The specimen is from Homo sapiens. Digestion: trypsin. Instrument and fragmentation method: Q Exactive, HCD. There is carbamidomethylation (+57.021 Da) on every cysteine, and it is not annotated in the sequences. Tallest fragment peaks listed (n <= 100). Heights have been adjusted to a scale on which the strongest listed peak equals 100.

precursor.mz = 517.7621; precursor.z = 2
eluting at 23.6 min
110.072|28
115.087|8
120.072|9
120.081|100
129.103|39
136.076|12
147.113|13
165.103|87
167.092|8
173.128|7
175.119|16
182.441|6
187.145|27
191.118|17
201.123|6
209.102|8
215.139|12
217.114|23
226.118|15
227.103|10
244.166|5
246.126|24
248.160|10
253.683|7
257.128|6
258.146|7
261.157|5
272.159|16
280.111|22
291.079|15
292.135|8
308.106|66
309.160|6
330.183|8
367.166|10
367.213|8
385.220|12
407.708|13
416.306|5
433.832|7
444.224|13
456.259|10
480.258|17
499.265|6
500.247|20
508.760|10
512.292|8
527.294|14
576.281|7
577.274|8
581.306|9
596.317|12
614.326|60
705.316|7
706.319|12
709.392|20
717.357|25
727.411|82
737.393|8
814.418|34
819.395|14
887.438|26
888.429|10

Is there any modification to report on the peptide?
None.

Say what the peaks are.
147.113 -> y1 +K, 248.160 -> y2 +T, 385.220 -> y3 +H, 456.259 -> y4 +A, 527.294 -> y5 +A, 614.326 -> y6 +S, 727.411 -> y7 +L, 887.438 -> y8 +C, 444.224 -> y8^2+, 308.106 -> b2 +FC, 129.103 -> y1-H2O, 367.213 -> y3-H2O, 596.317 -> y6-H2O, 709.392 -> y7-H2O, 280.111 -> a2, 173.128 -> LS-CO internal, 201.123 -> LS internal, 209.102 -> AH internal, 272.159 -> LSA internal, 110.072 -> imm(H), 120.081 -> imm(F)

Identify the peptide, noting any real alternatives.
FCLSAAHTK
Conf.: confident, 99%